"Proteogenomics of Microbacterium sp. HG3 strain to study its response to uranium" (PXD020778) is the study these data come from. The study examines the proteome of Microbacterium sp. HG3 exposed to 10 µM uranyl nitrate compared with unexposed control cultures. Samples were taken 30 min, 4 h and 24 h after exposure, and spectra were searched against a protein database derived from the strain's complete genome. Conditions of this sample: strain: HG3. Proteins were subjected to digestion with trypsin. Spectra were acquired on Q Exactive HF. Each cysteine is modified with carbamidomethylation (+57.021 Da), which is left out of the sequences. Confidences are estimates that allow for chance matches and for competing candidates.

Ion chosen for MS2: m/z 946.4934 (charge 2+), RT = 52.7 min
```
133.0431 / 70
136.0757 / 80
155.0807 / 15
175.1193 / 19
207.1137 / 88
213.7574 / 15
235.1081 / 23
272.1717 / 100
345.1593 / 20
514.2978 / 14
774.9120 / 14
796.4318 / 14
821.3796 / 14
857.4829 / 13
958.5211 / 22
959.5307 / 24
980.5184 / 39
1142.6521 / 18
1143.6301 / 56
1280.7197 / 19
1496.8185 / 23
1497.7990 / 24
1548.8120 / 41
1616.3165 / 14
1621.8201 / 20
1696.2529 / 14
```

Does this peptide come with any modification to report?
No modification to report.

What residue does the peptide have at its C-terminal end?
Arginine, written R.

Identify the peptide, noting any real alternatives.
LACPNGHALTLTEIEPR, probability 0.99

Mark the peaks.
m/z 133.04: imm C(cam)
m/z 175.12: y1+
m/z 272.17: y2+
m/z 345.16: b3+
m/z 514.30: y4+
m/z 821.38: b8+
m/z 857.48: y7+
m/z 958.52: y8+
m/z 959.53: y8+ iso1
m/z 1142.65: y10+